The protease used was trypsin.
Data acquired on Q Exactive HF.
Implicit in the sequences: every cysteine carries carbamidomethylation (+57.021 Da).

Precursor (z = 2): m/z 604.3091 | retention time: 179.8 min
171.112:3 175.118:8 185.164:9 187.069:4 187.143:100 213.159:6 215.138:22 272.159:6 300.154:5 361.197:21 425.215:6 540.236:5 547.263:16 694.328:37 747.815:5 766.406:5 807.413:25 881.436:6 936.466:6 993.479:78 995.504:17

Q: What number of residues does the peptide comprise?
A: Residues: 10.

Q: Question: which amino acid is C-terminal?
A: Arginine, i.e. R.

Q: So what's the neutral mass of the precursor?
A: Neutral mass = 2 × (m/z − 1.00728) = 1206.604 Da.

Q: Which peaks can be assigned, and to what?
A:
175.118 → y1 +R
361.197 → y2 +W
547.263 → y4 +GE
694.328 → y5 +F
807.413 → y6 +L
936.466 → y7 +E
993.479 → y8 +G
215.138 → b2 +TL
272.159 → b3 +G
187.143 → a2
171.112 → int. LG
187.069 → int. GE
300.154 → int. LGE

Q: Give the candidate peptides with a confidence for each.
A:
- TLGELFGEWR (prob. 0.99)

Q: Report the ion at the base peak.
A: The peak at m/z 187.143 comes from a2, that is, the first 2 residues (TL), charge 1+, minus CO.